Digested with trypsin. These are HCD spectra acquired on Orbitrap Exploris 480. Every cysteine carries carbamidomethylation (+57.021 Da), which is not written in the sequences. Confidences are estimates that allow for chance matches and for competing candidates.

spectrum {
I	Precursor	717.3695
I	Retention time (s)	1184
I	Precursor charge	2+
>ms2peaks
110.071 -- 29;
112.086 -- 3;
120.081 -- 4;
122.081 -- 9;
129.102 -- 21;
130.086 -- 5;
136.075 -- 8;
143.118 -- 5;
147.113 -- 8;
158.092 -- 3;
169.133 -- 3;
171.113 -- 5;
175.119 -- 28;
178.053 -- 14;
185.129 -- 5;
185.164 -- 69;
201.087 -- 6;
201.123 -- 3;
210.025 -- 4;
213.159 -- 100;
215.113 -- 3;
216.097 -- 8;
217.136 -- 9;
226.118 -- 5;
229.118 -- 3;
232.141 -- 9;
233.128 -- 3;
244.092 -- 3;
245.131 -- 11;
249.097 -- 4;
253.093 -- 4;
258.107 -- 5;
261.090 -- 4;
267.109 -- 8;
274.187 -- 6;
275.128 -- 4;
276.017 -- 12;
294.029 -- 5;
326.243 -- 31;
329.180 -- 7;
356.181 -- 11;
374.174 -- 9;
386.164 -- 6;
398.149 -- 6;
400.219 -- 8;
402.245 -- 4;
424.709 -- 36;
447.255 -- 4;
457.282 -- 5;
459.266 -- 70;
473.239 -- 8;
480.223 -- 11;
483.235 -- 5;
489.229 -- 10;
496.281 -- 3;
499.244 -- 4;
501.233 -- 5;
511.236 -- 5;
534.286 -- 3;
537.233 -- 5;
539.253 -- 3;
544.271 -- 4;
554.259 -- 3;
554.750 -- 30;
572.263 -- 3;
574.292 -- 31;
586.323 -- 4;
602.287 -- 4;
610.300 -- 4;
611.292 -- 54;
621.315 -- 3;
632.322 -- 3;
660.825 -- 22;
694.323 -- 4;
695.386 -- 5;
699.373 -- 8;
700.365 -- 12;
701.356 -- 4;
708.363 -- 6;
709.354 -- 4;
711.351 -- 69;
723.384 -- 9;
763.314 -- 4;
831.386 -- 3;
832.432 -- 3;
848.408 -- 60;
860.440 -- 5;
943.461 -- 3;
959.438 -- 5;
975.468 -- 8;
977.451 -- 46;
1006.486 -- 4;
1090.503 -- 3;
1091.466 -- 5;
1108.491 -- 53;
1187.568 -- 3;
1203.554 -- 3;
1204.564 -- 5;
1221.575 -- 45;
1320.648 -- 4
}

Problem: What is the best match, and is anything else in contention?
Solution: IVIMEHHDGGIGR [99%]

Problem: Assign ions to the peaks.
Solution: 175.119 is y1 | 232.141 is y2 | 402.245 is y4 | 459.266 is y5 | 574.292 is y6 | 711.351 is y7 | 356.181 is y7²⁺ | 848.408 is y8 | 424.709 is y8²⁺ | 977.451 is y9 | 489.229 is y9²⁺ | 1108.491 is y10 | 554.750 is y10²⁺ | 1221.575 is y11 | 611.292 is y11²⁺ | 1320.648 is y12 | 660.825 is y12²⁺ | 213.159 is b2 | 326.243 is b3 | 457.282 is b4 | 586.323 is b5 | 723.384 is b6 | 860.440 is b7 | 975.468 is b8 | 158.092 is y1-NH3 | 215.113 is y2-NH3 | 694.323 is y7-NH3 | 831.386 is y8-NH3 | 959.438 is y9-H2O | 480.223 is y9-H2O²⁺ | 1091.466 is y10-NH3 | 1203.554 is y11-H2O | 602.287 is y11-H2O²⁺ | 185.164 is a2 | 695.386 is a6 | 708.363 is precursor-H2O²⁺ | 143.118 is internal GI-CO | 171.113 is internal GI | 217.136 is internal IM-CO | 245.131 is internal IM | 249.097 is internal EH-H2O | 253.093 is internal HD | 261.090 is internal ME | 267.109 is internal EH | 374.174 is internal IME | 398.149 is internal MEH | 473.239 is internal VIME | 110.071 is immonium H | 112.086 is immonium R-NH3